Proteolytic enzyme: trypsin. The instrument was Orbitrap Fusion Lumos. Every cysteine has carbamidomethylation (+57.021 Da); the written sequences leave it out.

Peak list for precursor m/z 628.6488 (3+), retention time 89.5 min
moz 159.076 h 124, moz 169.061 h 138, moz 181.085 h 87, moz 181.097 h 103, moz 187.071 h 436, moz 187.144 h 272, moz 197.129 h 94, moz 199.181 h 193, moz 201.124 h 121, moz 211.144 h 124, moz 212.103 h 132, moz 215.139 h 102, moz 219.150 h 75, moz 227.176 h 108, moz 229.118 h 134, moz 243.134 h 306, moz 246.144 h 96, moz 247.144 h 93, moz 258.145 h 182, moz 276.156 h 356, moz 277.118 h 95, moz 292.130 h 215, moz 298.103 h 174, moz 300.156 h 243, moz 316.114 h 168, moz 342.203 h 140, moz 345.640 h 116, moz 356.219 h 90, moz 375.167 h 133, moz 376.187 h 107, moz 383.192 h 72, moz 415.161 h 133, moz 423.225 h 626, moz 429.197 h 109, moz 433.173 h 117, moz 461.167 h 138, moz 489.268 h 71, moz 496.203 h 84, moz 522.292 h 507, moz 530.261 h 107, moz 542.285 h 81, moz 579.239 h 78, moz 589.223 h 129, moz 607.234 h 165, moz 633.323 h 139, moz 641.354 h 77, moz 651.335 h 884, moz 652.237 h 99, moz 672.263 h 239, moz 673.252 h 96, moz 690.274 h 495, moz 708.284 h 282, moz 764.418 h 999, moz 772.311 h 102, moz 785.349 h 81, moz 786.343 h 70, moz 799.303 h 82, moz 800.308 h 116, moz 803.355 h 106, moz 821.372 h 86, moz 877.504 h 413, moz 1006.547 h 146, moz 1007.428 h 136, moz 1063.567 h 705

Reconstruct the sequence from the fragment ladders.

The 3+ precursor ion, m/z 628.6488, has neutral mass 1882.925 Da.

y fragments, read from the C-terminus, starting with one water and one proton (19.018):
y2 276.156: +257.138 = a gap that fits E + K, or R + T (order open)
y3 423.225: +147.069 = F
y4 522.292: +99.067 = V
y5 651.335: +129.043 = E
y6 764.418: +113.083 = L/I
y7 877.504: +113.086 = L/I
y8 1006.547: +129.043 = E
y9 1063.567: +57.020 = G
Remainder from the last y ion to MH+: 820.36 = a gap, not read here

Reading the b ions from the N-terminus, with a proton (1.007) as the start:
b(n) 187.071: +186.064 = a gap that fits W, or A + D, or E + G (order open)
b(n) 316.114: +129.043 = E
b(n) 607.234: +291.120 = a gap that fits Q + Y (order open)
b(n) 708.284: +101.050 = T
b(n) 821.372: +113.088 = L/I
b(n) 1007.428: +186.056 = a gap that fits A + D, or E + G (order open)

Combined: <gap 186.064>E<gap 291.120>TLGELLEVF<gap 257.138>. These steps give only the mass of each gap. L = Leu or Ile.

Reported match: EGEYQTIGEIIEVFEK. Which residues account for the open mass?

EG accounts for the 186.064 gap (calc. 186.064).
YQ accounts for the 291.120 gap (calc. 291.122).
EK accounts for the 257.138 gap (calc. 257.138).
Peptide mass: 1882.920 Da (calculated).

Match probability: 0.99
Annotated peaks:
y2	276.156
y3	423.225
y4	522.292
y5	651.335
y6	764.418
y7	877.504
y8	1006.547
y9	1063.567
b2	187.071
b3	316.114
b5	607.234
b6	708.284
b7	821.372
b9	1007.428
y2-H2O	258.145
y5-H2O	633.323
b2-H2O	169.061
b3-H2O	298.103
b4-H2O	461.167
b5-H2O	589.223
b6-H2O	690.274
b7-H2O	803.355
a2	159.076
a5	579.239
internal-TI-CO	187.144
internal-TI-H2O	197.129
internal-II-CO	199.181
internal-EV-CO	201.124
internal-TI	215.139
internal-VF-CO	219.150
internal-II	227.176
internal-EV	229.118
internal-EI	243.134
internal-VF	247.144
internal-FE	277.118
internal-YQ	292.130
internal-IGE	300.156
internal-IEV	342.203
internal-EII	356.219
internal-EVF	376.187
internal-IEVF	489.268